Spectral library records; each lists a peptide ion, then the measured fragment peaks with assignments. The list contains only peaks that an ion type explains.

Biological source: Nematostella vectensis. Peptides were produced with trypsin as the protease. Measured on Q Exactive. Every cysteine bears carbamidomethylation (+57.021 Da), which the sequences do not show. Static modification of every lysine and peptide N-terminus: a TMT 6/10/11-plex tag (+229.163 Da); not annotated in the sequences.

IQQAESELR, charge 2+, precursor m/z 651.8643
101.071 5 (Imm-Q);
102.055 13 (Imm-E);
112.087 9 (Imm-R-NH3);
158.092 19 (y_1-NH3);
175.118 73 (y_1);
199.071 5 (internal ES-H2O);
201.086 4 (internal AE);
217.081 7 (internal ES);
230.170 100 (whole tag);
271.176 15 (y_2-NH3);
288.202 88 (y_2);
315.258 34 (a_1);
343.253 34 (b_1);
417.245 3 (y_3);
443.317 4 (a_2);
471.312 23 (b_2);
504.276 26 (y_4);
571.376 5 (a_3);
599.370 27 (b_3);
633.320 4 (y_5);
642.412 3 (a_4);
670.406 19 (b_4);
704.354 10 (y_6);
771.452 6 (a_5);
799.449 34 (b_5);
832.413 10 (y_7);
858.481 4 (a_6);
868.469 6 (b_6-H2O);
886.479 18 (b_6);
942.463 7 (y_8-H2O);
943.445 10 (y_8-NH3);
960.472 36 (y_8);
987.530 16 (a_7);
997.514 11 (b_7-H2O);
1015.523 49 (b_7)
Est. probability: 0.99

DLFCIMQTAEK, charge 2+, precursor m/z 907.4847
120.080 4 (Imm-F);
230.169 100 (whole tag);
345.195 77 (b_1);
376.274 55 (y_1);
421.187 5 (internal LFC);
430.284 23 (a_2);
458.279 50 (b_2);
505.316 28 (y_2);
576.352 29 (y_3);
605.346 43 (b_3);
677.399 35 (y_4);
737.381 22 (a_4);
765.376 61 (b_4);
787.450 12 (y_5-H2O);
788.432 8 (y_5-NH3);
805.457 24 (y_5);
850.465 15 (a_5);
878.460 37 (b_5);
918.487 4 (y_6-H2O);
936.497 50 (y_6);
981.506 3 (a_6);
1009.499 29 (b_6);
1049.580 17 (y_7);
1109.563 6 (a_7);
1137.557 23 (b_7);
1209.610 24 (y_8);
1220.596 5 (b_8-H2O);
1238.604 12 (b_8);
1291.634 5 (b_9-H2O);
1309.643 7 (b_9);
1356.677 20 (y_9);
1438.680 12 (b_10);
1469.763 11 (y_10)
Est. probability: 0.99

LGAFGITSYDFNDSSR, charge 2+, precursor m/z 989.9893
112.087 7 (Imm-R-NH3);
120.081 14 (Imm-F);
136.075 8 (Imm-Y);
158.092 11 (y_1-NH3);
175.119 30 (y_1);
230.170 100 (whole tag);
245.124 6 (y_2-NH3);
262.150 6 (y_2);
315.258 32 (a_1);
331.171 5 (y_3-H2O);
343.253 36 (b_1);
349.182 73 (y_3);
366.126 3 (internal SYD);
377.145 3 (internal DFN);
400.275 28 (b_2);
443.317 20 (a_3);
447.184 4 (y_4-NH3);
464.209 4 (y_4);
467.176 3 (internal TSYD);
471.312 39 (b_3);
561.226 6 (y_5-NH3);
578.250 4 (y_5);
590.385 12 (a_4);
618.379 22 (b_4);
675.401 34 (b_5);
708.293 4 (y_6-NH3);
725.319 77 (y_6);
760.489 13 (a_6);
788.485 23 (b_6);
823.320 3 (y_7-NH3);
840.346 7 (y_7);
889.532 14 (b_7);
958.554 5 (b_8-H2O);
976.564 8 (b_8);
1003.413 4 (y_8);
1090.441 10 (y_9);
1111.630 3 (a_9);
1139.629 4 (b_9);
1191.490 18 (y_10);
1254.654 30 (b_10);
1304.572 4 (y_11);
1361.594 21 (y_12);
1508.661 14 (y_13);
1579.700 6 (y_14);
1630.791 10 (b_13);
1636.721 25 (y_15)
Est. probability: 0.99